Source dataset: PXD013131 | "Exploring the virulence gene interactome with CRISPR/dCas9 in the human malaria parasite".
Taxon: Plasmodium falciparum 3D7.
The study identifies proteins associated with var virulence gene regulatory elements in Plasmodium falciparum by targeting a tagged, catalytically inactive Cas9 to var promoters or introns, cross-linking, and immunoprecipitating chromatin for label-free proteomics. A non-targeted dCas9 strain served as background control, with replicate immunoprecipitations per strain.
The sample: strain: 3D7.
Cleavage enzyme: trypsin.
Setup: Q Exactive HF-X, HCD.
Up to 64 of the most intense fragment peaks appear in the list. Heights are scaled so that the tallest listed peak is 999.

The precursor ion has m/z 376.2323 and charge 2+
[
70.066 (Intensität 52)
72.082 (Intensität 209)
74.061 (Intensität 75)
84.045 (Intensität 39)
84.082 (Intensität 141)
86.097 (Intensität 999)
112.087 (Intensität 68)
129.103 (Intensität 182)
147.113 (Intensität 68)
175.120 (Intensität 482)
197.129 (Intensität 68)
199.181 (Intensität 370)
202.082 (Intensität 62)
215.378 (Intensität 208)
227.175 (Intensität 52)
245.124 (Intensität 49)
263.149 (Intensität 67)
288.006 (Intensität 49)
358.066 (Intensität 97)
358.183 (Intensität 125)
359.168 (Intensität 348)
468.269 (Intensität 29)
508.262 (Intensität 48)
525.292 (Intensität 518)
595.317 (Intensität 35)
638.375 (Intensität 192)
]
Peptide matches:
  ILGGHVR - 90%
Theoretical neutral mass: 750.4501 Da; Backbone bonds with an ion: 4 of 6; Protein match: Long-chain-fatty-acid--CoA ligase (PF3D7_0525100, Q8I3L4); Location: 395-401; Taxon: Plasmodium falciparum; Observed mass: 750.450 Da
Fragment assignments:
175.120 → y1
468.269 → y4
525.292 → y5
263.149 → y5²⁺
638.375 → y6
227.175 → b2
508.262 → y5-NH3
199.181 → a2
72.082 → V immonium
86.097 → L/I immonium
112.087 → R-NH3 immonium